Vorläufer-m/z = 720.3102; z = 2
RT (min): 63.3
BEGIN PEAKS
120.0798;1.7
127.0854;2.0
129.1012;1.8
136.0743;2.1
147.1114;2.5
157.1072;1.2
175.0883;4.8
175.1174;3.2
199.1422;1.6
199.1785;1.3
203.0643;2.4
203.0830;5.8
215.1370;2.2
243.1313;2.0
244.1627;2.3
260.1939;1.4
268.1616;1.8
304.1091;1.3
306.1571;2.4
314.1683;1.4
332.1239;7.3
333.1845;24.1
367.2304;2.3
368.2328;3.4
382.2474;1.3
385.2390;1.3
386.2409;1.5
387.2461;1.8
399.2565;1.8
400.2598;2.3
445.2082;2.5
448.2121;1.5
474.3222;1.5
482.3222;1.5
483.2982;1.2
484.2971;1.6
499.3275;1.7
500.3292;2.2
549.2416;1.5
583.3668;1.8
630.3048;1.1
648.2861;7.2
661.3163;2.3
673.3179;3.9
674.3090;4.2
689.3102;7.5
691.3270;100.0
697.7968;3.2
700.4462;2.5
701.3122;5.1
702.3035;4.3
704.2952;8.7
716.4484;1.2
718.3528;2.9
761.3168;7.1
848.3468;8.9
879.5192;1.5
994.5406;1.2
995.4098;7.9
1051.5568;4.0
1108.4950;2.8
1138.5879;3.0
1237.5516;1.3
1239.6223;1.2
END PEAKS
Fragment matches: 120.0798 = imm. F; 157.1072 = y1-H2O; 175.0883 = a2; 175.1174 = y1; 203.0830 = b2; 306.1571 = y2; 332.1239 = b3; 445.2082 = b4; 549.2416 = y4; 761.3168 = y6; 848.3468 = y7; 995.4098 = y8; 1108.4950 = y9; 1237.5516 = y10
Candidate: AMELFSPDQDMR (confidence 99%)
Modifications: none | Molecular formula: C60H94N16O21S2 | Theoretical neutral mass: 1438.6221 Da | Mass error: -11.3 ppm | Matched intensity: 19% | From protein: Uteroglobin (SCGB1A1, P11684) | Neutral mass: 1438.606 Da | Peptide ends: one end was not made by the enzyme | Residues the ladder does not order: A1-M2, P7-D8, Q9-D10

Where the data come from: Species of origin: Homo sapiens. The sample: material: tracheal aspirate; clinical group: intubated premature infant with lung injury. The digest was prepared with trypsin. Mass spectrometer Q Exactive, fragmentation HCD.